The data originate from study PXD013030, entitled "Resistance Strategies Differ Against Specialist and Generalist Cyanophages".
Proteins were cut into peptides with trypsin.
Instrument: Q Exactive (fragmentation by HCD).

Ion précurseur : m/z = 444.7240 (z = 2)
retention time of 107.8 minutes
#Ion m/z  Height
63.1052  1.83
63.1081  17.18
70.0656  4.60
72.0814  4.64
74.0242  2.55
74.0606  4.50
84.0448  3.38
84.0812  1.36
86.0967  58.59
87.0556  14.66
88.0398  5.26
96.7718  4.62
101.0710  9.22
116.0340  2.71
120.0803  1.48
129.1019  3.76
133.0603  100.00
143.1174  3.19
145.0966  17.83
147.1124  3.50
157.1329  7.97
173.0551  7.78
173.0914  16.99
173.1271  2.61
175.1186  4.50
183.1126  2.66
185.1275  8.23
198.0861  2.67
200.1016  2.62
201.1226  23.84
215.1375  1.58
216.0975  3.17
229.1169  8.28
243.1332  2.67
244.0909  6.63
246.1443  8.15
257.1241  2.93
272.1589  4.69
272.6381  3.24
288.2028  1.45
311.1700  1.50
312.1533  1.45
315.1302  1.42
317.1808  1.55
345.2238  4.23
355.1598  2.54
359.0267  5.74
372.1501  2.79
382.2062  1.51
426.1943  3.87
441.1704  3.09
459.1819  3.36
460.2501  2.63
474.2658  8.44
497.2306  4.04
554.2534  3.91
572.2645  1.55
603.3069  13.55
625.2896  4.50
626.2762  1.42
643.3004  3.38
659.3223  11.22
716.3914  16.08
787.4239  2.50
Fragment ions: 133.0603 y1 +N; 246.1443 y2 +L; 317.1808 y3 +A; 716.3914 y7; 173.0551 b2 +DG; 244.0909 b3 +A; 372.1501 b4 +Q; 459.1819 b5 +S; 572.2645 b6 +I; 643.3004 b7 +A; 116.0340 y1-NH3; 229.1169 y2-NH3; 441.1704 b5-H2O; 554.2534 b6-H2O; 625.2896 b7-H2O; 626.2762 b7-NH3; 88.0398 a1; 216.0975 a3; 157.1329 internal-IA-CO; 173.1271 internal-SI-CO; 183.1126 internal-SI-H2O; 185.1275 internal-IA; 200.1016 internal-AQ; 201.1226 internal-SI; 257.1241 internal-GAQ; 272.1589 internal-SIA; 84.0448 Imm-Q-NH3; 86.0967 Imm-L/I; 87.0556 Imm-N; 101.0710 Imm-Q
Proposed peptides:
* DGAQSIALN - 0.99
Modified residues: none; Molecular formula: C36H61N11O15; Error: -1.6 ppm; Intensity explained: 66%; Bond coverage: 7 of 8; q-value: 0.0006